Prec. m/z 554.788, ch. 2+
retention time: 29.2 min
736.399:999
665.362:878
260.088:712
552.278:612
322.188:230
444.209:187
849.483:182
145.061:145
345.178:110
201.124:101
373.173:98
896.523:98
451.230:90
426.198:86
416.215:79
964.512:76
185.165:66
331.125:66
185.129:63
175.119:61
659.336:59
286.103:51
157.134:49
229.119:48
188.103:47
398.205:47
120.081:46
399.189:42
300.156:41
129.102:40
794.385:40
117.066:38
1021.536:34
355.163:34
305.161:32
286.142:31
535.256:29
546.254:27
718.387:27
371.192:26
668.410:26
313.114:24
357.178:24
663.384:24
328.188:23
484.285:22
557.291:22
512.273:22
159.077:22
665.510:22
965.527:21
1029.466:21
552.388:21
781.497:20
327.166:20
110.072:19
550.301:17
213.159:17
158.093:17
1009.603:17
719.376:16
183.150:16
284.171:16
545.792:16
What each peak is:
* 736.399 = y6
* 665.362 = y5
* 260.088 = b3
* 552.278 = y4
* 322.188 = y2
* 444.209 = b5
* 849.483 = y7
* 145.061 = b2
* 345.178 = a4
* 201.124 = internal-DL-CO
* 373.173 = b4
* 451.230 = y3
* 426.198 = b5-H2O
* 416.215 = a5
* 964.512 = y8
* 185.129 = internal-LA
* 175.119 = y1
* 157.134 = internal-LA-CO
* 229.119 = internal-DL
* 120.081 = F immonium
* 300.156 = internal-DLA
* 117.066 = a2
* 1021.536 = y9
* 355.163 = b4-H2O
* 305.161 = y2-NH3
* 286.142 = internal-GDL
* 535.256 = y4-NH3
* 718.387 = y6-H2O
* 357.178 = internal-GDLA
* 557.291 = b6
* 158.093 = y1-NH3
* 719.376 = y6-NH3
Interpretation: SGDLAITEFR - very strong
Molecular formula: C48H77N13O17; Source protein: histidine kinase (Celly_3142, F0RE04); Observed mass: 1107.561 Da

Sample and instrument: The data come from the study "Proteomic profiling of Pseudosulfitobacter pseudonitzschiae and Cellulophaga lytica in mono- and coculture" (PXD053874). The study covers Cellulophaga lytica and Pseudosulfitobacter pseudonitzschiae. Conditions of this sample: material: cells from agar colonies; medium: RMAR agar (1.2% agar). Proteins were cut into peptides with trypsin. Which instrument and fragmentation? Orbitrap Exploris 480 and HCD.